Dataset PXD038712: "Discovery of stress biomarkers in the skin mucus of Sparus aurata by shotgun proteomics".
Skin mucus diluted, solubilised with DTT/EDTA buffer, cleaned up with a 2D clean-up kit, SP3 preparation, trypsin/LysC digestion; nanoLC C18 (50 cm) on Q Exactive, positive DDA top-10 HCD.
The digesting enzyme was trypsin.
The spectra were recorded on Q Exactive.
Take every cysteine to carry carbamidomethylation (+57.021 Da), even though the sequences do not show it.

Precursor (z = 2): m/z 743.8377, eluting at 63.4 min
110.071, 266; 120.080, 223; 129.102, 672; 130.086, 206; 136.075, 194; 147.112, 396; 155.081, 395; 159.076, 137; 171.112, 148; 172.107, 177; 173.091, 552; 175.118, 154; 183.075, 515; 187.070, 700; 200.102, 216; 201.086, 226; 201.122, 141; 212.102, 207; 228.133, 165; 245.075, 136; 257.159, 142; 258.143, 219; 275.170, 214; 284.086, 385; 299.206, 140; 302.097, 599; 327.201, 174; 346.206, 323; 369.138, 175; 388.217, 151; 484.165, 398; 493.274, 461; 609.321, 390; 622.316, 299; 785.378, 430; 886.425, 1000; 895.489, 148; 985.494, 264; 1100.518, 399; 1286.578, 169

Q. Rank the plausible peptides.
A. EAGEDVTYEFAQK
Assignment confidence: 0.99
Lower-ranked matches: -

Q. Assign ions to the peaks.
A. 147.112 = y1+, 275.170 = y2+, 346.206 = y3+, 493.274 = y4+, 622.316 = y5+, 785.378 = y6+, 886.425 = y7+, 985.494 = y8+, 1100.518 = y9+, 1286.578 = y11+, 201.086 = b2+, 129.102 = y1-H2O+, 130.086 = y1-NH3+, 257.159 = y2-H2O+, 258.143 = y2-NH3+, 183.075 = b2-H2O+, 369.138 = b4-H2O+, 484.165 = b5-H2O+, 173.091 = a2+, 159.076 = int(GE-CO), 172.107 = int(AQ-CO), 187.070 = int(GE), 200.102 = int(AQ), 201.122 = int(VT), 245.075 = int(ED), 284.086 = int(GED-H2O), 302.097 = int(GED), 120.080 = imm. F, 136.075 = imm. Y

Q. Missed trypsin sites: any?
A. Zero missed sites.

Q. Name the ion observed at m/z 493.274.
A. The ion y4+ accounts for m/z 493.274: the last 4 residues (FAQK), charge 1+.

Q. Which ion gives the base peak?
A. You are looking at y7+ at m/z 886.425, which corresponds to the last 7 residues (TYEFAQK), charge 1+.

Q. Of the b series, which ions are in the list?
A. b2.